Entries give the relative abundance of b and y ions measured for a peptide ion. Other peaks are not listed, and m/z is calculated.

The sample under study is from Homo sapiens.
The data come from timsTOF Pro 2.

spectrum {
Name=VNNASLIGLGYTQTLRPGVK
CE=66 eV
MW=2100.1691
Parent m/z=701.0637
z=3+
peak,m/z (Th),abundance,assignment
1,214.119,35,b2
2,246.181,8,y2
3,303.203,28,y3
4,328.162,19,b3
5,399.199,34,b4
6,400.255,66,y4
7,449.777,12,y8(2+)
8,486.231,8,b5
9,500.301,10,y9(2+)
10,556.357,35,y5
11,581.833,23,y10(2+)
12,599.315,17,b6
13,610.343,14,y11(2+)
14,666.885,17,y12(2+)
15,669.441,35,y6
16,695.396,34,y13(2+)
17,712.399,6,b7
18,751.938,18,y14(2+)
19,770.488,37,y7
20,808.480,11,y15(2+)
21,851.996,12,y16(2+)
22,882.504,13,b9
23,887.515,15,y17(2+)
24,898.547,40,y8
25,928.505,6,b18(2+)
26,944.536,7,y18(2+)
27,999.595,75,y9
28,1001.558,4,y19(2+)
29,1162.658,17,y10
30,1203.637,12,b12
31,1219.679,100,y11
32,1332.763,24,y12
33,1389.785,43,y13
34,1502.869,7,y14
35,1615.953,4,y15
36,1702.985,7,y16
}

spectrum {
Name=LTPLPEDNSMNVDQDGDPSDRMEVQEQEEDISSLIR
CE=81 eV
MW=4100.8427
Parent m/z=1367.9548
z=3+
peak,m/z (Th),abundance,assignment
1,215.139,50,b2
2,312.192,36,b3
3,425.276,100,b4
4,488.319,38,y4
5,575.351,48,y5
6,688.435,76,y6
7,766.398,46,b7
8,803.462,41,y7
9,880.441,13,b8
10,932.505,39,y8
11,981.483,33,y16(2+)
12,1061.547,13,y9
13,1131.039,35,y19(2+)
14,1189.606,6,y10
15,1217.064,15,y21(2+)
16,1274.577,35,y22(2+)
17,1311.625,9,b12
18,1328.579,7,b24(2+)
19,1396.120,40,y24(2+)
20,1446.707,8,y12
21,1502.675,24,y26(2+)
22,1568.196,46,y27(2+)
23,1611.712,43,y28(2+)
24,1668.733,16,y29(2+)
25,1726.759,23,b16
26,1839.294,50,y32(2+)
27,1841.786,21,b17
28,1944.363,22,y34(2+)
}

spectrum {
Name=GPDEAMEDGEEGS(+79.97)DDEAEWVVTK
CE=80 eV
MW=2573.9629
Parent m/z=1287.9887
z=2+
peak,m/z (Th),abundance,assignment
1,248.160,56,y2
2,270.108,54,b3
3,347.229,44,y3
4,399.151,88,b4
5,446.297,40,y4
6,470.188,100,b5
7,601.229,29,b6
8,632.377,71,y5
9,730.271,43,b7
10,761.419,47,y6
11,832.456,7,y7
12,845.298,38,b8
13,961.499,37,y8
14,1031.362,25,b10
15,1076.526,14,y9
16,1160.405,44,b11
17,1217.426,22,b12
18,1358.551,15,y11
19,1415.573,24,y12
20,1544.615,24,y13
21,1730.679,20,y15
22,1814.558,7,b17
23,1845.706,23,y16
24,1974.749,14,y17
}

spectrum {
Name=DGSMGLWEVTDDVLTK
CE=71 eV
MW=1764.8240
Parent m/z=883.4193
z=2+
peak,m/z (Th),abundance,assignment
1,248.160,74,y2
2,260.088,51,b3
3,361.245,18,y3
4,391.128,50,b4
5,448.150,42,b5
6,460.313,52,y4
7,561.234,48,b6
8,575.340,49,y5
9,690.367,60,y6
10,747.313,7,b7
11,791.415,100,y7
12,876.356,33,b8
13,890.483,26,y8
14,975.424,17,b9
15,1019.526,41,y9
16,1205.605,53,y10
17,1318.689,37,y11
18,1375.710,31,y12
19,1506.751,21,y13
}

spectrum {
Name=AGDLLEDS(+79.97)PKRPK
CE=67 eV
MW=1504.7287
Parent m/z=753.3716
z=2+
peak,m/z (Th),abundance,assignment
1,244.093,100,b3
2,244.166,45,y2
3,357.177,17,b4
4,400.267,57,y3
5,470.261,25,b5
6,528.362,32,y4
7,599.304,20,b6
8,625.414,87,y5
9,714.330,30,b7
10,792.413,20,y6
11,907.440,10,y7
12,1036.482,28,y8
13,1106.477,10,b10
14,1149.566,4,y9
}

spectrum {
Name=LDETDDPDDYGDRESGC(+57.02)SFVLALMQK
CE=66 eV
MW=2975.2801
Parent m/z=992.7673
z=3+
peak,m/z (Th),abundance,assignment
1,229.118,72,b2
2,275.171,36,y2
3,352.212,48,y6(2+)
4,358.161,43,b3
5,406.212,81,y3
6,459.209,48,b4
7,519.296,50,y4
8,574.235,50,b5
9,590.333,37,y5
10,598.812,58,y10(2+)
11,689.262,100,b6
12,703.417,50,y6
13,735.360,34,y13(2+)
14,786.315,34,b7
15,802.486,33,y7
16,813.411,32,y14(2+)
17,862.332,40,b15(2+)
18,899.435,34,y16(2+)
19,901.342,51,b8
20,949.554,26,y8
21,980.966,92,y17(2+)
22,1016.369,17,b9
23,1036.586,12,y9
24,1038.480,38,y18(2+)
25,1087.908,35,b19(2+)
26,1095.993,39,y19(2+)
27,1137.442,50,b20(2+)
28,1144.520,46,y20(2+)
29,1179.432,6,b10
30,1196.617,32,y10
31,1202.033,63,y21(2+)
32,1253.638,18,y11
33,1259.547,39,y22(2+)
34,1310.071,21,y23(2+)
35,1340.670,23,y12
36,1351.481,46,b12
37,1374.592,90,y24(2+)
38,1432.105,47,y25(2+)
39,1625.814,41,y14
40,1780.678,22,b16
}

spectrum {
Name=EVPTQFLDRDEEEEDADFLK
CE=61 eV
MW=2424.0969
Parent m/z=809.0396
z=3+
peak,m/z (Th),abundance,assignment
1,229.118,43,b2
2,260.197,87,y2
3,407.265,100,y3
4,522.292,41,y4
5,593.329,38,y5
6,601.296,21,b10(2+)
7,670.280,33,y11(2+)
8,702.346,28,b6
9,708.356,32,y6
10,730.339,13,b12(2+)
11,748.331,46,y12(2+)
12,805.844,36,y13(2+)
13,815.430,25,b7
14,837.399,29,y7
15,859.381,15,b14(2+)
16,862.386,47,y14(2+)
17,935.921,92,y15(2+)
18,966.441,40,y8
19,999.950,47,y16(2+)
20,1050.474,38,y17(2+)
21,1095.484,55,y9
22,1099.000,41,y18(2+)
23,1201.585,23,b10
24,1224.527,28,y10
25,1339.554,28,y11
26,1495.655,20,y12
}

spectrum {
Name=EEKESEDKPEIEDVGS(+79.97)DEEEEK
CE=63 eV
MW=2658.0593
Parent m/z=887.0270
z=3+
peak,m/z (Th),abundance,assignment
1,259.092,68,b2
2,276.155,67,y2
3,387.187,100,b3
4,405.198,29,y3
5,424.169,50,b7(2+)
6,473.158,26,y7(2+)
7,516.230,66,b4
8,534.241,40,y4
9,601.265,81,b10(2+)
10,603.262,51,b5
11,657.807,86,b11(2+)
12,663.283,87,y5
13,722.328,93,b12(2+)
14,732.305,52,b6
15,778.310,49,y6
16,779.841,90,b13(2+)
17,794.301,20,y13(2+)
18,829.376,77,b14(2+)
19,842.827,56,y14(2+)
20,847.332,37,b7
21,906.875,63,y15(2+)
22,975.427,22,b8
23,1002.330,38,y8
24,1028.910,32,y17(2+)
25,1063.420,32,b18(2+)
26,1072.426,25,y18(2+)
27,1101.398,9,y9
28,1136.947,55,y19(2+)
29,1200.994,35,y20(2+)
30,1201.522,20,b10
31,1216.425,33,y10
32,1314.606,9,b11
33,1345.468,36,y11
34,1443.649,19,b12
35,1458.552,54,y12
36,1684.647,21,y14
}

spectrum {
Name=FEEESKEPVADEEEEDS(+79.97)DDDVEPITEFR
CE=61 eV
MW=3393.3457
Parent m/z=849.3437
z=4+
peak,m/z (Th),abundance,assignment
1,277.118,81,b2
2,322.187,34,y2
3,333.184,24,y5(2+)
4,381.711,56,y6(2+)
5,406.161,36,b3
6,451.230,63,y3
7,535.203,15,b4
8,538.251,29,b9(2+)
9,552.278,41,y4
10,553.280,49,y9(2+)
11,622.235,37,b5
12,631.283,69,b11(2+)
13,665.362,36,y5
14,668.307,15,y11(2+)
15,750.330,26,b6
16,760.325,35,b13(2+)
17,762.414,100,y6
18,879.373,32,b7
19,891.457,51,y7
20,976.426,19,b8
21,990.525,14,y8
22,1075.494,33,b9
23,1105.552,13,y9
24,1146.531,25,b10
25,1220.579,18,y10
26,1261.558,13,b11
27,1390.601,23,b12
28,1519.643,17,b13
29,1537.090,21,b26(2+)
30,1648.686,43,b14
31,1777.729,22,b15
32,1892.756,29,b16
}